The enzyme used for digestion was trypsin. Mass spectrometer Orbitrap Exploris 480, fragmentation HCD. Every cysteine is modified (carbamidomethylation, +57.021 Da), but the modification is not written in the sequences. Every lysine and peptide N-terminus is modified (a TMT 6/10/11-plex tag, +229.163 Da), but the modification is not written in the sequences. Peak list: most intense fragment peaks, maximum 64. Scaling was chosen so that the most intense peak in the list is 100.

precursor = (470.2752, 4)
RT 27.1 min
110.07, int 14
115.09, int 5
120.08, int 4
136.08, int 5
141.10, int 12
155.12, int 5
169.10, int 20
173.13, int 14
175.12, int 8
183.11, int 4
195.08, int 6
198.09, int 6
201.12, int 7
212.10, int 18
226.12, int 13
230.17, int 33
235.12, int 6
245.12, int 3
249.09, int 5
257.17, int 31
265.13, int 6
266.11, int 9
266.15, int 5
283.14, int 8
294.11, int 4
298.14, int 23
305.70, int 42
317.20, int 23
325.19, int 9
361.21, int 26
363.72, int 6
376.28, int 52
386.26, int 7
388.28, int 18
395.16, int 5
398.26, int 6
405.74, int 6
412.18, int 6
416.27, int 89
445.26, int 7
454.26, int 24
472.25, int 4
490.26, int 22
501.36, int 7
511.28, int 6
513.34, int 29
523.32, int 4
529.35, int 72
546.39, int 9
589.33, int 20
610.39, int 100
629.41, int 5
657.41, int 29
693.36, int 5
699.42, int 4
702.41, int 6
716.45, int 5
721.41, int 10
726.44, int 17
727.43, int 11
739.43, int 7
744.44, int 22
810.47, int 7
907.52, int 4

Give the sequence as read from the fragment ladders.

The precursor is at m/z 470.2752, its charge is 4+, and its neutral mass is 1877.072 Da.

y series read C-terminus first; origin at water plus a proton (19.018):
y1 376.28: +357.26 = K(+229.16)
y2 513.34: +137.06 = H
y3 610.39: +97.05 = P
y4 739.43: +129.04 = E
y5 810.47: +71.04 = A
y6 907.52: +97.05 = P
MH+ minus the last y ion: 970.56 = an unassigned stretch

Beginning at a proton (1.007), read the b ions from the N-terminus:
b1 317.20: +316.19 = S with the terminal +229.16
b2 416.27: +99.07 = V
b3 529.35: +113.08 = L/I
b4 657.41: +128.06 = Q
b5 744.44: +87.03 = S

Given the precursor mass, the b ion at 744.44 and the y ion at 907.52 break bonds that are 227.13 apart: a gap that may be A + R, or L/I + N, or Q + V (this step gives no order)

Together the steps give SVLQS[gap 227.13]PAEPHK, with each open stretch written as its mass. Any L could be I.

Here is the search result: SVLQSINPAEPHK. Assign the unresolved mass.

227.13 Da is IN, whose residues add up to 227.127.
Total: 1877.078 Da calculated, 1877.072 Da from the precursor.

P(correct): 99%
Peak assignments: 610.39 [y(3)]; 416.27 [b(2)]; 529.35 [b(3)]; 376.28 [y(1)]; 305.70 [y(3)^2+]; 230.17 [whole tag]; 257.17 [y(2)^2+]; 513.34 [y(2)]; 657.41 [b(4)]; 361.21 [y(4)-H2O^2+]; 454.26 [y(6)^2+]; 317.20 [b(1)]; 298.14 [internal PAE]; 744.44 [b(5)]; 169.10 [internal PA]; 212.10 [internal NP]; 388.28 [a(2)]; 726.44 [b(5)-H2O]; 110.07 [immonium H]; 173.13 [internal SI-CO]; 141.10 [internal PA-CO]; 325.19 [internal INP]; 283.14 [internal NPA]; 501.36 [a(3)]; 201.12 [internal SI]; 445.26 [y(6)-H2O^2+]; 810.47 [y(5)]; 739.43 [y(4)]; 405.74 [y(5)^2+]; 398.26 [b(2)-H2O]; 235.12 [internal PH]; 511.28 [y(7)^2+]; 412.18 [internal NPAE]; 716.45 [a(5)]; 907.52 [y(6)]; 183.11 [internal SI-H2O]